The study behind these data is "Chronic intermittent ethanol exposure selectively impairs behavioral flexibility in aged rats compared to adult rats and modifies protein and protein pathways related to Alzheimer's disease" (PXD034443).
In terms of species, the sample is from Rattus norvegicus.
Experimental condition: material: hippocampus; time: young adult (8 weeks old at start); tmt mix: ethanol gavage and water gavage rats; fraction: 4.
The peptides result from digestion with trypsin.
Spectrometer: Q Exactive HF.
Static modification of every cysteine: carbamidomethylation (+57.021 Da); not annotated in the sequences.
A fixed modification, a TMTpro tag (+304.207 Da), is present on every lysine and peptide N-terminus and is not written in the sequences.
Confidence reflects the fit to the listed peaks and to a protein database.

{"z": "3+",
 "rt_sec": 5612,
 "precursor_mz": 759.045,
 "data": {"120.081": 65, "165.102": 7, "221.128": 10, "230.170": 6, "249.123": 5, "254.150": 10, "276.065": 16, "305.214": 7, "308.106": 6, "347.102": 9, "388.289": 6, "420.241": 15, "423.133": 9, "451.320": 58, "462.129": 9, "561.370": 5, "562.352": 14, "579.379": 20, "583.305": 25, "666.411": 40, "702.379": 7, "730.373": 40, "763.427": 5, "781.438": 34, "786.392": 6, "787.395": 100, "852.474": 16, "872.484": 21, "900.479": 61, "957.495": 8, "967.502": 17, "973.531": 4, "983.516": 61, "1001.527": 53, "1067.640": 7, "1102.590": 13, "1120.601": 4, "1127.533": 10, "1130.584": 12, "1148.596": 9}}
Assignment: DYFGLTFCDADSQK
Estimated confidence: very high, 99%
Not ruled out: none found
Calculated mass: 2274.1124 Da; Cleavages seen: 13 of 13; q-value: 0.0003; Measured neutral mass: 2274.113 Da
Interpreted peaks:
mz,ion
120.081,F immonium
221.128,internal-TF-CO
249.123,internal-TF
276.065,internal-CD
305.214,intact tag
308.106,internal-FC
347.102,internal-CDA
420.241,b1
423.133,internal-FCD
451.320,y1
462.129,internal-CDAD
561.370,y2-H2O
562.352,y2-NH3
579.379,y2
583.305,b2
666.411,y3
702.379,a3
730.373,b3
763.427,y4-H2O
781.438,y4
787.395,b4
852.474,y5
872.484,a5
900.479,b5
967.502,y6
973.531,a6
983.516,b6-H2O
1001.527,b6
1120.601,a7
1127.533,y7
1130.584,b7-H2O
1148.596,b7